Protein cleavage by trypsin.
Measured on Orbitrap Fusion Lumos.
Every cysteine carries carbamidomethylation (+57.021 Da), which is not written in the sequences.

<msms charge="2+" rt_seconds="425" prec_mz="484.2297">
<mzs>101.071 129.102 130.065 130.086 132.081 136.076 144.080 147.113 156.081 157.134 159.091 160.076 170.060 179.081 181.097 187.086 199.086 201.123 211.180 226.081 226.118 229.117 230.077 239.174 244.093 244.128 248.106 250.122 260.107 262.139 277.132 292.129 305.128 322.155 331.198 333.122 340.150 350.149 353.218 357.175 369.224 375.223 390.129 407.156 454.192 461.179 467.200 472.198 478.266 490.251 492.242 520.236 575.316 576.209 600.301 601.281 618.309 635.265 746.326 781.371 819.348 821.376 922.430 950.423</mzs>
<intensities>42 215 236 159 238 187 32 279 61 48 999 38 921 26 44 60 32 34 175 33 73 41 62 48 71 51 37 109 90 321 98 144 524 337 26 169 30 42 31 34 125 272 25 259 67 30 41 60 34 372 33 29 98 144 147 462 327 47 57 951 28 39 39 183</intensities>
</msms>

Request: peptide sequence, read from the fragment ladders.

Precursor m/z 484.2297 at 2+ works out to 966.445 Da neutral mass.

In the y series, reading runs from the C-terminus and begins at water plus a proton (19.018):
y1 147.113: +128.095 = K
y2 262.139: +115.026 = D
y3 375.223: +113.084 = L/I
y4 490.251: +115.028 = D
y5 618.309: +128.058 = Q
y6 781.371: +163.062 = Y
Whole peptide (MH+) minus the last y ion: 186.08 = W

The matching peptide is WYQDLDK; 966.445 Da is its calculated mass. Note that the steps do not separate L from I.

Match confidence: 99%
What each peak is:
147.113 → y1
262.139 → y2
375.223 → y3
490.251 → y4
618.309 → y5
781.371 → y6
350.149 → b2
129.102 → y1-H2O
130.086 → y1-NH3
244.128 → y2-H2O
600.301 → y5-H2O
601.281 → y5-NH3
461.179 → b3-NH3
576.209 → b4-NH3
322.155 → a2
201.123 → int DL-CO
229.117 → int DL
244.093 → int QD
292.129 → int YQ
357.175 → int QDL
407.156 → int YQD
520.236 → int YQDL
101.071 → imm(Q)
136.076 → imm(Y)
159.091 → imm(W)